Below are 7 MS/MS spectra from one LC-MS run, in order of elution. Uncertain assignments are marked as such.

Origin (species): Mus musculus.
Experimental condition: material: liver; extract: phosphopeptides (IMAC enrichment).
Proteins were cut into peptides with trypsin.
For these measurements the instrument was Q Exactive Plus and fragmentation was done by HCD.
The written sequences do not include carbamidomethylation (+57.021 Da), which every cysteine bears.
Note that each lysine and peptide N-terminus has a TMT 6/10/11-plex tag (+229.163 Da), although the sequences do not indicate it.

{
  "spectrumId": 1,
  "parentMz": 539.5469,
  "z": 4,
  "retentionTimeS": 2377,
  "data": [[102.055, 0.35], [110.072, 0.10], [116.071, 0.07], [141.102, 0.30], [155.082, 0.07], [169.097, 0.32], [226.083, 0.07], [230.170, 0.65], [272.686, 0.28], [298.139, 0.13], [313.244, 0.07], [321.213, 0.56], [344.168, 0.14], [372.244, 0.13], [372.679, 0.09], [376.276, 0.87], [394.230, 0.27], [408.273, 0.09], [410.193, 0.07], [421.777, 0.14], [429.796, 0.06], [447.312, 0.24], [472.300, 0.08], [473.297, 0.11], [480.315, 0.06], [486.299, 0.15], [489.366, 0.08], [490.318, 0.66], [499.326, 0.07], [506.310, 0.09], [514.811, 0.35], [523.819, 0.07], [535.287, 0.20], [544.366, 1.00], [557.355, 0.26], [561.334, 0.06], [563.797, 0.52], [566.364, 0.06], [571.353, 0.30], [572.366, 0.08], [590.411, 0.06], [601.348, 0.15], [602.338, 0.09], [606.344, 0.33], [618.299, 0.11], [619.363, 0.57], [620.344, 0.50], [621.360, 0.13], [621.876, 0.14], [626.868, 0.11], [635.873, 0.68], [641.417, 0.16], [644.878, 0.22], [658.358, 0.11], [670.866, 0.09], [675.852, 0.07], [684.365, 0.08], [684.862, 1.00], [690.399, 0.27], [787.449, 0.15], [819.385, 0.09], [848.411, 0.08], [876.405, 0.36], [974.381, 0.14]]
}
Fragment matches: 376.28 -> y_1+; 490.32 -> y_2+; 619.36 -> y_3+; 690.40 -> y_4+; 787.45 -> y_5+; 394.23 -> y_5++; 535.29 -> b_5++; 563.80 -> b_6++; 620.34 -> b_7++; 684.86 -> b_8++; 473.30 -> y_2-NH3+; 601.35 -> y_3-H2O+; 602.34 -> y_3-NH3+; 372.24 -> b_3-H3PO4++; 421.78 -> b_4-H3PO4++; 486.30 -> b_5-H3PO4++; 514.81 -> b_6-H3PO4++; 571.35 -> b_7-H3PO4++; 635.87 -> b_8-H3PO4++; 675.85 -> b_8-H2O++; 141.10 -> internal-PA-CO; 169.10 -> internal-PA; 298.14 -> internal-EPA; 102.06 -> Imm-E; 230.17 -> whole tag
Best hit: KSS[+79.9663]VEGLEPAENK, 70%; alternatively KS[+79.9663]SVEGLEPAENK, 25%
Positional isomers that this scan does not fully resolve.
Observed mass: 2154.158 Da

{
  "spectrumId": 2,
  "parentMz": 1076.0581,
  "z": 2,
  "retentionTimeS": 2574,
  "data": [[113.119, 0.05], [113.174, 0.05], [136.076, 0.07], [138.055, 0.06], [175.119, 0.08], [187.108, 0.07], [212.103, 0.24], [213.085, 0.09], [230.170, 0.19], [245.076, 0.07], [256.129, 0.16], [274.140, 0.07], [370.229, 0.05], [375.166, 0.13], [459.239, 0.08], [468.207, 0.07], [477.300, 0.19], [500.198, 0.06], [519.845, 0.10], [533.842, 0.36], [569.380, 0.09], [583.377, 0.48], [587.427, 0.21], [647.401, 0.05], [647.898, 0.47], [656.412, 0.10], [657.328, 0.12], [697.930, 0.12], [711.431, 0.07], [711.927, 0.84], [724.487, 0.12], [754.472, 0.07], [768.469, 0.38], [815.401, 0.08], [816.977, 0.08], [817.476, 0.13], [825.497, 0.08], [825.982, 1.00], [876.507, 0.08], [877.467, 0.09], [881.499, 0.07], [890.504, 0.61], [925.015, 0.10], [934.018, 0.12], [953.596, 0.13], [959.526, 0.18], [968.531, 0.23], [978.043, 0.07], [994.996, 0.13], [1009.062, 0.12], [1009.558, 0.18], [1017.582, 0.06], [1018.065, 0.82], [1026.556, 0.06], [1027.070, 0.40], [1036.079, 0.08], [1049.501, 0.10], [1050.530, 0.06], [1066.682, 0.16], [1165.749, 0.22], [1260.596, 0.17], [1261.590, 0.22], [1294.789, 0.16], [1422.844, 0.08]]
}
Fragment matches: 587.43 -> b_1+; 724.49 -> b_2+; 953.60 -> b_4+; 1066.68 -> b_5+; 1165.75 -> b_6+; 1294.79 -> b_7+; 647.90 -> b_7++; 1422.84 -> b_8+; 711.93 -> b_8++; 768.47 -> b_9++; 825.98 -> b_10++; 890.50 -> b_11++; 934.02 -> b_12++; 187.11 -> y_2-H3PO4+; 274.14 -> y_3-H3PO4+; 816.98 -> b_10-H2O++; 817.48 -> b_10-NH3++; 881.50 -> b_11-H2O++; 925.02 -> b_12-H2O++; 968.53 -> b_13-H3PO4++; 1027.07 -> precursor-H3PO4++; 245.08 -> internal-DE; 230.17 -> whole tag
Best hit: KHTQLVEQLDESS[+79.9663]V, 65%; alternatively KHTQLVEQLDES[+79.9663]SV, 30%
Positional isomers that this scan does not fully resolve.
Observed mass: 2150.102 Da

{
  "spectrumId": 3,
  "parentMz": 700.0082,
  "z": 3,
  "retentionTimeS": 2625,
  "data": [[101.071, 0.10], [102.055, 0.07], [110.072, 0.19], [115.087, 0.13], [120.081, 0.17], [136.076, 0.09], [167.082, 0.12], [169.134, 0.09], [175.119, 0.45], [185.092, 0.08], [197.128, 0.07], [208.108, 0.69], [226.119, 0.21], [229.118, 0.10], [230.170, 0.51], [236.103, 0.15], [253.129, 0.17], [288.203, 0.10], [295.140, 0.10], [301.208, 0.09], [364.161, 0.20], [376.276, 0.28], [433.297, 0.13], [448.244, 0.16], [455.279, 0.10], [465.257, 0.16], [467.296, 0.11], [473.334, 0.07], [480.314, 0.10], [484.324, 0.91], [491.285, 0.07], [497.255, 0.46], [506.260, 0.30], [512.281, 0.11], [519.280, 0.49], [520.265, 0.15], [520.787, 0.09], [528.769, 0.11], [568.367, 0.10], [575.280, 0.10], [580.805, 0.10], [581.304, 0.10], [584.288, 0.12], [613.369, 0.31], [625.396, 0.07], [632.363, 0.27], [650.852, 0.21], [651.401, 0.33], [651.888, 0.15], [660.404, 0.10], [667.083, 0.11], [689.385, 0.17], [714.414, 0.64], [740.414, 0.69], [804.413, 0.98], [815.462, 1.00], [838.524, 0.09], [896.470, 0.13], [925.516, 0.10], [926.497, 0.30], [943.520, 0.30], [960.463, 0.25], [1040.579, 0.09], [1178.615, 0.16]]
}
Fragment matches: 175.12 -> y_1+; 288.20 -> y_2+; 484.32 -> y_4+; 613.37 -> y_5+; 714.41 -> y_6+; 815.46 -> y_7+; 943.52 -> y_8+; 1040.58 -> y_9+; 520.79 -> y_9++; 301.21 -> b_1+; 448.24 -> b_2+; 519.28 -> b_3+; 632.36 -> b_4+; 689.39 -> b_5+; 804.41 -> b_6+; 467.30 -> y_4-NH3+; 925.52 -> y_8-H2O+; 926.50 -> y_8-NH3+; 512.28 -> y_9-NH3++; 455.28 -> b_3-CH4SO+; 568.37 -> b_4-CH4SO+; 740.41 -> b_6-CH4SO+; 960.46 -> b_8-H3PO4+; 491.29 -> a_3+; 169.13 -> internal-PV-CO; 197.13 -> internal-PV; 226.12 -> internal-PQ; 101.07 -> Imm-Q; 102.06 -> Imm-E; 230.17 -> whole tag
Best hit: AM[+15.9949]ALGDSS[+79.9663]PQTTEPVLR, 70%; alternatively AM[+15.9949]ALGDS[+79.9663]SPQTTEPVLR, 25%
Positional isomers that this scan does not fully resolve.
Observed mass: 2097.003 Da

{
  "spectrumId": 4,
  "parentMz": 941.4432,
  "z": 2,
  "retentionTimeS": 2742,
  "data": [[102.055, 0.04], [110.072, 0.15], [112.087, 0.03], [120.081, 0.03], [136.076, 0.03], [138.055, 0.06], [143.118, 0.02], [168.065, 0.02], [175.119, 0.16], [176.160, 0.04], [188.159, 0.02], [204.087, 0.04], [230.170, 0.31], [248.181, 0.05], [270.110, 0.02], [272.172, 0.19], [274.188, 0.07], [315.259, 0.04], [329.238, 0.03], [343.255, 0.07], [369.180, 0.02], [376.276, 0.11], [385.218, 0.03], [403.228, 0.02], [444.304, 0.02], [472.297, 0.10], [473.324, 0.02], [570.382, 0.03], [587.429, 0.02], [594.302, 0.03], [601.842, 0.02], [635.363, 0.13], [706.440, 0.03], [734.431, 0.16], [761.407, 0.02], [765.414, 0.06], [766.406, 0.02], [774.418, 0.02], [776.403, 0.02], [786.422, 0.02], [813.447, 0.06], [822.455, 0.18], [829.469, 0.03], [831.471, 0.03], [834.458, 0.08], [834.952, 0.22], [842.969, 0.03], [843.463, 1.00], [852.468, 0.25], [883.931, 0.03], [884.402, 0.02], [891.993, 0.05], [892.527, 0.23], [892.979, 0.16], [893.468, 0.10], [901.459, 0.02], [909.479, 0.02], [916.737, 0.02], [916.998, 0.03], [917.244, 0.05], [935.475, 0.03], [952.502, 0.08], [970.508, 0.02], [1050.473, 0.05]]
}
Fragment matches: 175.12 -> y_1+; 274.19 -> y_2+; 403.23 -> y_3+; 884.40 -> y_7+; 343.26 -> b_1+; 472.30 -> b_2+; 635.36 -> b_3+; 734.43 -> b_4+; 831.47 -> b_5+; 385.22 -> y_3-H2O+; 786.42 -> y_7-H3PO4+; 1050.47 -> y_9-H3PO4+; 315.26 -> a_1+; 444.30 -> a_2+; 706.44 -> a_4+; 102.06 -> Imm-E; 112.09 -> Imm-R-NH3; 136.08 -> Imm-Y; 230.17 -> whole tag
Best hit: LEYVPS[+79.9663]SAS[+79.9663]REVR, 55%; alternatively LEYVPS[+79.9663]S[+79.9663]ASREVR, 45%
Positional isomers that this scan does not fully resolve.
Observed mass: 1880.872 Da

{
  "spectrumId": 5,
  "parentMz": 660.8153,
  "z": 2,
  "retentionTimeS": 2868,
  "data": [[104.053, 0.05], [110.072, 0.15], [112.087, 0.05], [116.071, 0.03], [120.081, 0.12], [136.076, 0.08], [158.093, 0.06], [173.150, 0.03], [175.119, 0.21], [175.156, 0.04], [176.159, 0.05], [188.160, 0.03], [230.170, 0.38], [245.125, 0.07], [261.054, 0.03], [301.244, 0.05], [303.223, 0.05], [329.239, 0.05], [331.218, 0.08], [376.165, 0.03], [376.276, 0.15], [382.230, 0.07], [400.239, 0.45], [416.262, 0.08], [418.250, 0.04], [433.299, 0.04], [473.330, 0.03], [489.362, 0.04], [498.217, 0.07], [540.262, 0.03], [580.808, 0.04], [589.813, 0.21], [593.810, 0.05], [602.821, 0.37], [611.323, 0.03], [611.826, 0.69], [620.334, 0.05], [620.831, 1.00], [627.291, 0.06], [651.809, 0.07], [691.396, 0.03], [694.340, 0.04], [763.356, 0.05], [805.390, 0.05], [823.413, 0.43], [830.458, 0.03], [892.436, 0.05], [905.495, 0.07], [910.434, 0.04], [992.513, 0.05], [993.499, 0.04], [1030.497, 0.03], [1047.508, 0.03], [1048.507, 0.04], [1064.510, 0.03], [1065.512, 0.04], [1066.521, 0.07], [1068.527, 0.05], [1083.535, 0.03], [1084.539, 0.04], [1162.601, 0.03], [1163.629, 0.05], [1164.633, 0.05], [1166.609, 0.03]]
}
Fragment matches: 175.12 -> y_1+; 540.26 -> y_4+; 627.29 -> y_5+; 823.41 -> y_7+; 331.22 -> b_1+; 498.22 -> b_2+; 694.34 -> b_4+; 158.09 -> y_1-NH3+; 245.13 -> y_2-NH3+; 376.17 -> y_3-NH3+; 892.44 -> y_8-H3PO4+; 400.24 -> b_2-H3PO4+; 763.36 -> b_5-H2O+; 830.46 -> b_6-H3PO4+; 910.43 -> b_6-H2O+; 303.22 -> a_1+; 611.83 -> precursor-H3PO4++; 651.81 -> precursor-H2O++; 104.05 -> Imm-M; 112.09 -> Imm-R-NH3; 120.08 -> Imm-F; 230.17 -> whole tag
Best hit: TS[+79.9663]PVSFMSR, 99%
Modifications: phosphorylation on S2
Formula: C51[13C]4H91N13[15N]O19PS
Mass error: +1.0 ppm
Observed mass: 1319.616 Da

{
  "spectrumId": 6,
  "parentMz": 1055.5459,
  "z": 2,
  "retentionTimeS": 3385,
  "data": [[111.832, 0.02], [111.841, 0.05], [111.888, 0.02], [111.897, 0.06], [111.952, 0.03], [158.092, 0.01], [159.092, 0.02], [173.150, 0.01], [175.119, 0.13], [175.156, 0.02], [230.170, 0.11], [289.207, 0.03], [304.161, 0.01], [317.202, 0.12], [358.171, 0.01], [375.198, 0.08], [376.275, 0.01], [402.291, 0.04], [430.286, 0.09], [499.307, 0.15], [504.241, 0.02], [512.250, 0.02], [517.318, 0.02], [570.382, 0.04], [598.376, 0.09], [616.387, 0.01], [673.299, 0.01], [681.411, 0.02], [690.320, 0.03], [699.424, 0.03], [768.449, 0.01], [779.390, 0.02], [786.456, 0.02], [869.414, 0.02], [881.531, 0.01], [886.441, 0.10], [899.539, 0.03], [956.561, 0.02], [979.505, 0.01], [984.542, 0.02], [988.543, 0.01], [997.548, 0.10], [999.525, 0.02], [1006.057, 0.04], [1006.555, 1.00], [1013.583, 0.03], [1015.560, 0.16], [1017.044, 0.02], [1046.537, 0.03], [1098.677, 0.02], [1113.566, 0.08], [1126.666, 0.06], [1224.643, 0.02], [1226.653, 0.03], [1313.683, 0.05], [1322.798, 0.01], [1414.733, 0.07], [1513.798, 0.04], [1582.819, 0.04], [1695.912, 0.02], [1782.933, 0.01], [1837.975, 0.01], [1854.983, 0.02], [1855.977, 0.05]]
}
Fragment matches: 175.12 -> y_1+; 304.16 -> y_2+; 375.20 -> y_3+; 504.24 -> y_4+; 690.32 -> y_5+; 886.44 -> y_7+; 999.53 -> y_8+; 1113.57 -> y_10+; 1226.65 -> y_11+; 1313.68 -> y_12+; 1414.73 -> y_13+; 1513.80 -> y_14+; 317.20 -> b_1+; 430.29 -> b_2+; 1224.64 -> b_10+; 158.09 -> y_1-NH3+; 358.17 -> y_3-NH3+; 673.30 -> y_5-NH3+; 869.41 -> y_7-NH3+; 1582.82 -> y_15-H3PO4+; 1695.91 -> y_16-H3PO4+; 499.31 -> b_3-H3PO4+; 598.38 -> b_4-H3PO4+; 699.42 -> b_5-H3PO4+; 779.39 -> b_5-H2O+; 786.46 -> b_6-H3PO4+; 899.54 -> b_7-H3PO4+; 979.51 -> b_7-H2O+; 956.56 -> b_8-H3PO4+; 1013.58 -> b_9-H3PO4+; 1126.67 -> b_10-H3PO4+; 1322.80 -> b_12-H3PO4+; 1837.98 -> b_16-H3PO4+; 289.21 -> a_1+; 402.29 -> a_2+; 1006.56 -> precursor-H3PO4++; 1046.54 -> precursor-H2O++; 512.25 -> internal-PVWE; 159.09 -> Imm-W; 230.17 -> whole tag
Best hit: SLS[+79.9663]VTSLGGLPVWEAER, 98%
Modifications: phosphorylation on S3
Formula: C88[13C]4H150N22[15N]O31P
Mass error: +2.9 ppm
Observed mass: 2109.077 Da

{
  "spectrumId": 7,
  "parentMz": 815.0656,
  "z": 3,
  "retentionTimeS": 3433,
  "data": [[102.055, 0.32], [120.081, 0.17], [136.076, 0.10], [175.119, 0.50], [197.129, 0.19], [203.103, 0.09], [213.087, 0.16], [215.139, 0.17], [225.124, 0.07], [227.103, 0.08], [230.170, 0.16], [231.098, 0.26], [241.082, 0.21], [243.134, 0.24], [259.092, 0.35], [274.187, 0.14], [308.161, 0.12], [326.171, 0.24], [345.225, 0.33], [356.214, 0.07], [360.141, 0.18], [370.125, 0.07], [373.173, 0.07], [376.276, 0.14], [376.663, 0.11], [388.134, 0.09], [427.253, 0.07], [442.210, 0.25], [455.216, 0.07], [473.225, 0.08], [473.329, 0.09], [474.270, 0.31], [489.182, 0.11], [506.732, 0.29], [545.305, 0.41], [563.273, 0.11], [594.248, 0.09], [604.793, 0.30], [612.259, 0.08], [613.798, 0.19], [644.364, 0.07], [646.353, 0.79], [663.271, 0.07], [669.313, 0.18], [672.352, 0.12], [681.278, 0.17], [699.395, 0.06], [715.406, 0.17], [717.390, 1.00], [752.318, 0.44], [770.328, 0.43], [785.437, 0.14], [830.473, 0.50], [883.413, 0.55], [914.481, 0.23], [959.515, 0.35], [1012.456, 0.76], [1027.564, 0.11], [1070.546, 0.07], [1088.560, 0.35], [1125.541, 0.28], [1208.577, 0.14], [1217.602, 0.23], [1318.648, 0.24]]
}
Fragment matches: 175.12 -> y_1+; 274.19 -> y_2+; 345.23 -> y_3+; 474.27 -> y_4+; 545.31 -> y_5+; 646.35 -> y_6+; 717.39 -> y_7+; 830.47 -> y_8+; 959.52 -> y_9+; 1088.56 -> y_10+; 1217.60 -> y_11+; 1318.65 -> y_12+; 612.26 -> b_4+; 770.33 -> b_6+; 883.41 -> b_7+; 1012.46 -> b_8+; 1125.54 -> b_9+; 1070.55 -> y_10-H2O+; 356.21 -> b_2-H3PO4+; 427.25 -> b_3-H3PO4+; 594.25 -> b_4-H2O+; 681.28 -> b_5-H2O+; 672.35 -> b_6-H3PO4+; 752.32 -> b_6-H2O+; 785.44 -> b_7-H3PO4+; 914.48 -> b_8-H3PO4+; 1027.56 -> b_9-H3PO4+; 1208.58 -> b_10-H2O+; 197.13 -> internal-LT-H2O; 203.10 -> internal-TE-CO; 213.09 -> internal-TE-H2O; 215.14 -> internal-LT; 225.12 -> internal-LE-H2O; 231.10 -> internal-TE; 241.08 -> internal-EE-H2O; 243.13 -> internal-LE; 259.09 -> internal-EE; 360.14 -> internal-TEE; 370.13 -> internal-EEE-H2O; 373.17 -> internal-ATAE; 388.13 -> internal-EEE; 473.23 -> internal-ELTE; 489.18 -> internal-TEEE; 102.06 -> Imm-E; 230.17 -> whole tag
Best hit: GS[+79.9663]ASSALELTEEELATAEAVR, 98%
Modifications: phosphorylation on S2
Formula: C96[13C]4H169N25[15N]O42P
Mass error: +0.8 ppm
Observed mass: 2442.175 Da